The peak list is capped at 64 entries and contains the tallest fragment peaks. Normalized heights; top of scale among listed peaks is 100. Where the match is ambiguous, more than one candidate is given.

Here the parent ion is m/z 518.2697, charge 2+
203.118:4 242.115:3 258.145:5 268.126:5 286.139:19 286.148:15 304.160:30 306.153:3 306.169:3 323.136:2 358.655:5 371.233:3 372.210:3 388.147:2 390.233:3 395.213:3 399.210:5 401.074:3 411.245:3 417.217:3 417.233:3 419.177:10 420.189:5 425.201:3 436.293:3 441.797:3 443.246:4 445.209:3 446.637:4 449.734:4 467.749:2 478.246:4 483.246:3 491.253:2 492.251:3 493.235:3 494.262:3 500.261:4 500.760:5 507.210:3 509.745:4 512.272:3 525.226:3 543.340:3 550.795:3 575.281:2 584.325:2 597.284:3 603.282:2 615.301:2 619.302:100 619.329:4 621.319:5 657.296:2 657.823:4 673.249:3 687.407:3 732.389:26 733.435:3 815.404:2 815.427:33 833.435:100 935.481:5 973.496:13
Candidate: TTTLTVDER
Probability: 98%
Modifications: none
Molecular formula: C42H74N12O18
Calculated mass: 1034.5244 Da
Precursor error: +0.4 ppm
Cleavages seen: 4 of 8
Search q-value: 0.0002
Taxon: Caulobacter vibrioides
Neutral mass: 1034.525 Da
Identified fragments:
203.118 4 unknown
242.115 3 unknown
258.145 5 unknown
268.126 5 unknown
286.139 19 b3-18
286.148 15 y2-18
304.160 30 y2
306.153 3 unknown
306.169 3 unknown
323.136 2 unknown
358.655 5 unknown
371.233 3 unknown
372.210 3 unknown
388.147 2 unknown
390.233 3 unknown
395.213 3 unknown
399.210 5 unknown
401.074 3 unknown
411.245 3 unknown
417.217 3 y7(2+)
417.233 3 b4
419.177 10 unknown
420.189 5 unknown
425.201 3 unknown
436.293 3 unknown
441.797 3 unknown
443.246 4 unknown
445.209 3 unknown
446.637 4 unknown
449.734 4 unknown
467.749 2 y8(2+)
478.246 4 unknown
483.246 3 unknown
491.253 2 unknown
492.251 3 unknown
493.235 3 unknown
494.262 3 unknown
500.261 4 unknown
500.760 5 unknown
507.210 3 unknown
509.745 4 unknown
512.272 3 unknown
525.226 3 unknown
543.340 3 unknown
550.795 3 unknown
575.281 2 unknown
584.325 2 unknown
597.284 3 unknown
603.282 2 unknown
615.301 2 unknown
619.302 100 y5
619.329 4 unknown
621.319 5 unknown
657.296 2 unknown
657.823 4 unknown
673.249 3 unknown
687.407 3 unknown
732.389 26 unknown
733.435 3 unknown
815.404 2 unknown
815.427 33 y7-18
833.435 100 y7
935.481 5 unknown
973.496 13 unknown

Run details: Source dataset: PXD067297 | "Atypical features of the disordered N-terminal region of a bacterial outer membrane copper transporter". Sampled organism(s): Caulobacter vibrioides NA1000. Conditions of this sample: strain: NA1000; medium: PYE. Digestion was done with trypsin. Data were collected on timsTOF Pro.